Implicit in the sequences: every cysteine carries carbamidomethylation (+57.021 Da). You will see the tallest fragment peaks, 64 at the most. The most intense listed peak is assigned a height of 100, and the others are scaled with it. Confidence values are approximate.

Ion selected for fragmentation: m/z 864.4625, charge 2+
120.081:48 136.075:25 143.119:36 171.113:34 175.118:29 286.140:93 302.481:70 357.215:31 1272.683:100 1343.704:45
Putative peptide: AVDVAGELDEILQLSR
Match confidence: highly likely, 90%
Other contenders: none close
Calculated monoisotopic mass: 1726.9101 Da | Precursor mass error: +0.2 ppm | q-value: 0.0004 | Order taken from the database: A1-V2, G6-S15
Peak labels: 143.119 [a2]; 171.113 [b2]; 175.118 [y1]; 286.140 [b3]; 1272.683 [y11]; 1343.704 [y12]

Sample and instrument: The sample analysed here came from Microbacterium sp. Sample details: strain: HG3. The digestion used trypsin. Instrument of acquisition: Q Exactive HF.